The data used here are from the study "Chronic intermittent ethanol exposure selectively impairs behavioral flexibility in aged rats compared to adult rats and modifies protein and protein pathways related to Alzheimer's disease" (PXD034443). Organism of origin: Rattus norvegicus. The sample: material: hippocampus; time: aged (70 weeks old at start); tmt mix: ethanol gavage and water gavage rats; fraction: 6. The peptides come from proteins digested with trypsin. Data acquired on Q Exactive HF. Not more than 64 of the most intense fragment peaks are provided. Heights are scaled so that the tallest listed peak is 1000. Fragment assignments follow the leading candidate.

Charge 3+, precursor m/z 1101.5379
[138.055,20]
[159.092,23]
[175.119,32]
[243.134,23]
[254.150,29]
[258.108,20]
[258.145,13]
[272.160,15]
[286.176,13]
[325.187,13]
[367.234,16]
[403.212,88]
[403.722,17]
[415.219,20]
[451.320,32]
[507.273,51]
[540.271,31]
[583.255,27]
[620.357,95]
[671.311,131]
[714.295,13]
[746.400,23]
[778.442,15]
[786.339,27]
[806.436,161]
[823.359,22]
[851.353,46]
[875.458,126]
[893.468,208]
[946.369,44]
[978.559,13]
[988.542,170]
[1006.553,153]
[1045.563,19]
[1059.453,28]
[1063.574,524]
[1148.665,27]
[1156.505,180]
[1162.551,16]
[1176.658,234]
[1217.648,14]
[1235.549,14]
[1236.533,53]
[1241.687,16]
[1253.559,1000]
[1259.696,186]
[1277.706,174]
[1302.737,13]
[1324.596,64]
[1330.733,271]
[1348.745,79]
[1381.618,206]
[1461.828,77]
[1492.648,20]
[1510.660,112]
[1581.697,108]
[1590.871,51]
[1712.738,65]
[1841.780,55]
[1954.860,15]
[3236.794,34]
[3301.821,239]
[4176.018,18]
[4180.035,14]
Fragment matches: 175.119 y1 +R, 403.212 y3 +PM, 540.271 y4 +H, 671.311 y5 +M, 786.339 y6 +D, 946.369 y7 +C(cam), 1059.453 y8 +L, 1156.505 y9 +P, 1253.559 y10 +P, 1324.596 y11 +A, 1381.618 y12 +G, 1510.660 y13 +E, 1581.697 y14 +A, 1712.738 y15 +M, 1841.780 y16 +E, 1954.860 y17 +I, 507.273 b2 +(tmtpro)-SD, 620.357 b3 +I, 806.436 b4 +W, 893.468 b5 +S, 1006.553 b6 +L, 1063.574 b7 +G, 1176.658 b8 +I, 1277.706 b9 +T, 1348.745 b10 +A, 1461.828 b11 +I, 1590.871 b12 +E, 1235.549 y10-H2O, 1236.533 y10-NH3, 1492.648 y13-H2O, 875.458 b5-H2O, 988.542 b6-H2O, 1045.563 b7-H2O, 1259.696 b9-H2O, 1330.733 b10-H2O, 778.442 a4, 978.559 a6, 1148.665 a8, 243.134 internal IE, 254.150 internal GIT-H2O, 258.108 internal AEG, 258.145 internal SLG, 272.160 internal GIT, 286.176 internal ITA, 415.219 internal TAIE, 583.255 internal PPLC(cam)D, 714.295 internal PPLC(cam)DM, 159.092 W immonium
Call: (tmtpro)-SDIWSLGITAIEMAEGAPPLC(cam)DMHPMR, 50%; else (tmtpro)-SDLWSLGITAIEMAEGAPPLC(cam)DMHPMR, 50%
These differ only by I and L, which have the same mass.
Neutral mass: 3301.592 Da